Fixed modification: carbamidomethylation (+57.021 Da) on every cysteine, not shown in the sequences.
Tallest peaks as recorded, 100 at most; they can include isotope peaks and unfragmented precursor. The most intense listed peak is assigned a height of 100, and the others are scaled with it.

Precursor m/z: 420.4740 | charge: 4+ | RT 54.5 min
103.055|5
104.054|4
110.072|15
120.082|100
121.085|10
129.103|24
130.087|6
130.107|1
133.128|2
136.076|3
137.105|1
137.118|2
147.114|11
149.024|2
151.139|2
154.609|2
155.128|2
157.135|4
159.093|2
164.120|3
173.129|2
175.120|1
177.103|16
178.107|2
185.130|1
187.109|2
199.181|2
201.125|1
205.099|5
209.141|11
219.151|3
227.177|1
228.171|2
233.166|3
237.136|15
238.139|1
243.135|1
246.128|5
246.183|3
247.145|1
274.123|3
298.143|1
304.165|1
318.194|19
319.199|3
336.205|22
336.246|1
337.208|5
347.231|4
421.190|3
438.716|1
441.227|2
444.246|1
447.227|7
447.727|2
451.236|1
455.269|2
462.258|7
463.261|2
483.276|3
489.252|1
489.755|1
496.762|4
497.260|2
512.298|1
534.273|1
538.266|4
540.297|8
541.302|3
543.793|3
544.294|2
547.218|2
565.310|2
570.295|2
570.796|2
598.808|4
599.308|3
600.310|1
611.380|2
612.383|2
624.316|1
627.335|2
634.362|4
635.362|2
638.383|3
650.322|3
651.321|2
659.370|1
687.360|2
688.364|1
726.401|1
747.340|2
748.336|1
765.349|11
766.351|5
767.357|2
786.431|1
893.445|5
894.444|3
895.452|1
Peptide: HVVFGFVKDGMDTVK
Match confidence: 99%
Close rivals: none close
Modifications: none
Elemental formula: C77H119N19O21S
Theoretical neutral mass: 1677.8549 Da
Mass error: +7.2 ppm
Bonds covered: 13 of 14
From protein: E3 SUMO-protein ligase RanBP2 (RANBP2, P49792)
Position in protein: 3186-3200
Protein's organism: Homo sapiens
Observed mass: 1677.867 Da
Marked peaks: y1 = 147.114, y2 = 246.183, y3 = 347.231, y4 = 462.258, y6 = 650.322, y7 = 765.349, y8 = 893.445, y8^2 = 447.227, y9^2 = 496.762, y10^2 = 570.295, y11^2 = 598.808, b2 = 237.136, b3 = 336.205, b4 = 483.276, b5 = 540.297, b6 = 687.360, b7 = 786.431, b10^2 = 543.793, y1-H2O = 129.103, y1-NH3 = 130.087, y2-H2O = 228.171, y4-H2O = 444.246, y7-H2O = 747.340, y8-NH3^2 = 438.716, b3-H2O = 318.194, a2 = 209.141, a5 = 512.298, a6 = 659.370, int(TV-CO) = 173.129, int(FG-CO) = 177.103, int(TV) = 201.125, int(FG) = 205.099, int(VF-CO) = 219.151, int(VF) = 247.145, int(VFG) = 304.165, int(VFGF) = 451.236, imm. M = 104.054, imm. H = 110.072, imm. F = 120.082, imm. F M+1 = 121.085, y1-H2O M+1 = 130.107, int(FG-CO) M+1 = 178.107, b2 M+1 = 238.139, b3-H2O M+1 = 319.199, b3 M+1 = 337.208, y8^2 M+1 = 447.727, y4 M+1 = 463.261, y9^2 M+1 = 497.260, b5 M+1 = 541.302, b10^2 M+1 = 544.294, y10^2 M+1 = 570.796, y11^2 M+1 = 599.308, y6 M+1 = 651.321, b6 M+1 = 688.364, y7 M+1 = 766.351, y7 M+2 = 767.357, y8 M+1 = 894.444, y8 M+2 = 895.452

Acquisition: Sample species: Homo sapiens. Cleaved with trypsin. The data were collected using HCD fragmentation.